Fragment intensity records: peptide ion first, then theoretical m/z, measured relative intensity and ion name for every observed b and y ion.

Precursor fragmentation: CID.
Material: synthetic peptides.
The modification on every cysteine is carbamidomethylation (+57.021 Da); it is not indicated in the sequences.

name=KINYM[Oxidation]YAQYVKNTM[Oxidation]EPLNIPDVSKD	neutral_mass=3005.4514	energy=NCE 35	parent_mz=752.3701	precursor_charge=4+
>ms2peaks
1174.08 / 120 = b19^2
1117.53 / 70 = b18^2
1097.58 / 20 = y10
1060.51 / 50 = b17^2
1054.02 / 20 = y18^2
989.99 / 20 = y17^2
958.48 / 30 = b24^3
955.44 / 230 = b15^2
915.78 / 40 = b23^3
908.46 / 10 = y16^2
900.43 / 10 = b7
890.92 / 50 = b14^2
887.45 / 140 = y8
829.39 / 10 = b6
817.41 / 10 = b13^2
783.05 / 999 = b19^3
773.40 / 30 = y7
707.34 / 40 = b17^3
669.65 / 80 = b16^3
660.32 / 320 = y6
645.81 / 20 = b10^2
637.30 / 40 = b15^3
596.28 / 20 = b9^2
549.30 / 60 = y10^2
514.75 / 10 = b8^2
450.72 / 20 = b7^2
349.17 / 20 = y3
330.66 / 50 = y6^2
$$$$

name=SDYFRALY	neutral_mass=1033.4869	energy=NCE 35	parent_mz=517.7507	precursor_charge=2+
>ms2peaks
853.42 / 999 = b7
832.44 / 360 = y6
740.34 / 110 = b6
669.30 / 400 = b5
522.30 / 80 = y4
427.21 / 340 = b7^2
416.72 / 310 = y6^2
370.67 / 20 = b6^2
366.13 / 160 = b3
295.17 / 50 = y2
203.07 / 110 = b2
182.08 / 380 = y1
$$$$

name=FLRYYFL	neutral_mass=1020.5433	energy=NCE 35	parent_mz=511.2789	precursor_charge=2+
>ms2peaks
890.46 / 999 = b6
874.48 / 30 = y6
761.40 / 270 = y5
743.39 / 649 = b5
605.30 / 40 = y4
580.32 / 70 = b4
445.73 / 689 = b6^2
442.23 / 30 = y3
437.74 / 30 = y6^2
417.26 / 100 = b3
381.20 / 20 = y5^2
372.20 / 30 = b5^2
279.17 / 290 = y2
261.16 / 50 = b2
$$$$

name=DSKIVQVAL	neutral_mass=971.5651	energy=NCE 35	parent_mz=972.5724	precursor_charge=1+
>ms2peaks
857.55 / 240 = y8
841.48 / 709 = b8
770.44 / 999 = b7
671.37 / 190 = b6
642.42 / 50 = y6
543.31 / 250 = b5
529.33 / 30 = y5
444.25 / 90 = b4
430.27 / 50 = y4
331.16 / 20 = b3
$$$$

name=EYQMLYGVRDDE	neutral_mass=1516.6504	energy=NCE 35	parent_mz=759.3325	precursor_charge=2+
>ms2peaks
1370.60 / 135 = b11
1255.58 / 146 = b10
1225.55 / 42 = y10
1140.55 / 114 = b9
1097.49 / 208 = y9
984.45 / 385 = b8
966.45 / 364 = y8
885.38 / 62 = b7
853.37 / 864 = y7
828.36 / 270 = b6
694.81 / 42 = y11^2
690.31 / 895 = y6
685.81 / 333 = b11^2
665.30 / 229 = b5
633.28 / 125 = y5
628.29 / 31 = b10^2
613.28 / 208 = y10^2
552.21 / 62 = b4
534.22 / 999 = y4
421.17 / 62 = b3
378.11 / 31 = y3
293.11 / 21 = b2
263.09 / 21 = y2
$$$$

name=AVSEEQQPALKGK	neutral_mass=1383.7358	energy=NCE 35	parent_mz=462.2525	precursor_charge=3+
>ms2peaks
657.36 / 20 = y12^2
613.40 / 20 = y6
607.82 / 999 = y11^2
564.31 / 20 = y10^2
499.79 / 20 = y9^2
445.31 / 10 = y4
435.26 / 10 = y8^2
307.21 / 20 = y6^2
171.11 / 50 = b2
$$$$